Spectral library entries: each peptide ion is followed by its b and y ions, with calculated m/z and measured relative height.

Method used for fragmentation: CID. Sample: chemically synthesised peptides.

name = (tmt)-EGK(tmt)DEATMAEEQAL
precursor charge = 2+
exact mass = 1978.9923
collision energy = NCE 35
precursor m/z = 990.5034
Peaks
359.213 | 2 [b1]
595.327 | 6 [b7²⁺]
660.320 | 5 [y6]
696.366 | 16 [b9²⁺]
760.887 | 38 [b10²⁺]
773.492 | 3 [b3]
791.360 | 2 [y7]
811.401 | 5 [y13²⁺]
825.408 | 43 [b11²⁺]
888.519 | 23 [b4]
889.438 | 100 [b12²⁺]
924.956 | 79 [b13²⁺]
963.445 | 2 [y9]
1017.562 | 3 [b5]
1088.599 | 5 [b6]
1092.488 | 2 [y10]
1189.646 | 3 [b7]
1320.687 | 4 [b8]
1391.724 | 4 [b9]
1520.767 | 4 [b10]
1621.794 | 3 [y13]
1649.809 | 2 [b11]
//

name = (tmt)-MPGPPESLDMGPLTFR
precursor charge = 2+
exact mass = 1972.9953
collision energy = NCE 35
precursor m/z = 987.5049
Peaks
361.211 | 25 [b1]
423.235 | 2 [y3]
458.263 | 2 [b2]
515.285 | 8 [b3]
612.338 | 1 [b4]
633.372 | 5 [y5]
681.840 | 4 [y12²⁺]
690.393 | 12 [y6]
709.390 | 2 [b5]
730.366 | 38 [y13²⁺]
758.877 | 3 [y14²⁺]
807.403 | 64 [y15²⁺]
821.434 | 98 [y7]
838.433 | 9 [b6]
925.465 | 4 [b7]
936.461 | 13 [y8]
1038.549 | 3 [b8]
1049.545 | 6 [y9]
1136.577 | 19 [y10]
1153.576 | 52 [b9]
1265.620 | 4 [y11]
1284.617 | 7 [b10]
1341.638 | 6 [b11]
1362.672 | 14 [y12]
1459.725 | 13 [y13]
1516.746 | 7 [y14]
1551.775 | 2 [b13]
1613.799 | 100 [y15]
1799.891 | 3 [b15]
//

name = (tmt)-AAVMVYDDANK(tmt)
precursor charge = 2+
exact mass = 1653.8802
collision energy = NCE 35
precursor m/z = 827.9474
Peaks
301.207 | 22 [b1]
372.244 | 42 [b2]
376.276 | 21 [y1]
471.313 | 64 [b3]
490.319 | 15 [y2]
561.356 | 100 [y3]
602.353 | 65 [b4]
676.383 | 71 [y4]
701.422 | 67 [b5]
791.410 | 28 [y5]
864.485 | 24 [b6]
954.473 | 78 [y6]
979.512 | 60 [b7]
1053.541 | 50 [y7]
1094.539 | 86 [b8]
1165.576 | 12 [b9]
1184.582 | 73 [y8]
1279.619 | 16 [b10]
1283.650 | 25 [y9]
1354.687 | 32 [y10]
//

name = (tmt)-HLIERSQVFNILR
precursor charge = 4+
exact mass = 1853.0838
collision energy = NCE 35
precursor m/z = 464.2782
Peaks
175.119 | 3 [y1]
184.118 | 1 [b1²⁺]
240.660 | 3 [b2²⁺]
288.203 | 14 [y2]
297.202 | 4 [b3²⁺]
331.703 | 4 [y5²⁺]
365.215 | 24 [b7³⁺]
367.229 | 21 [b1]
398.238 | 22 [b8³⁺]
401.287 | 14 [y3]
445.266 | 1 [y7²⁺]
447.261 | 6 [b9³⁺]
480.313 | 13 [b2]
483.290 | 1 [b6²⁺]
485.275 | 12 [b10³⁺]
496.628 | 3 [y12³⁺]
515.330 | 46 [y4]
522.970 | 2 [b11³⁺]
547.319 | 57 [b7²⁺]
566.833 | 3 [y9²⁺]
596.854 | 100 [b8²⁺]
631.354 | 48 [y10²⁺]
662.398 | 15 [y5]
670.388 | 18 [b9²⁺]
687.896 | 24 [y11²⁺]
727.409 | 22 [b10²⁺]
744.438 | 3 [y12²⁺]
783.951 | 3 [b11²⁺]
//

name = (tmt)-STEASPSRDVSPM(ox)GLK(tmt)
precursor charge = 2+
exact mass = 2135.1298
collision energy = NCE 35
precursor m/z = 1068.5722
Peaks
317.202 | 2 [b1]
376.276 | 21 [y1]
418.250 | 2 [b2]
489.360 | 3 [y2]
546.381 | 18 [y3]
547.292 | 25 [b3]
618.330 | 13 [b4]
693.417 | 2 [y4]
705.362 | 23 [b5]
716.395 | 3 [y11²⁺]
759.911 | 3 [y12²⁺]
790.469 | 33 [y5]
795.430 | 25 [y13²⁺]
795.885 | 11 [b13²⁺]
802.414 | 3 [b6]
824.396 | 8 [b14²⁺]
859.951 | 3 [y14²⁺]
877.501 | 21 [y6]
880.938 | 18 [b15²⁺]
889.446 | 5 [b7]
910.475 | 7 [y15²⁺]
976.570 | 57 [y7]
1045.548 | 26 [b8]
1091.597 | 5 [y8]
1160.574 | 100 [b9]
1247.698 | 5 [y9]
1259.643 | 26 [b10]
1346.675 | 46 [b11]
1431.783 | 16 [y11]
1518.815 | 10 [y12]
1589.852 | 15 [y13]
1590.763 | 18 [b13]
1647.785 | 5 [b14]
1718.894 | 3 [y14]
1760.869 | 23 [b15]
1819.942 | 3 [y15]
//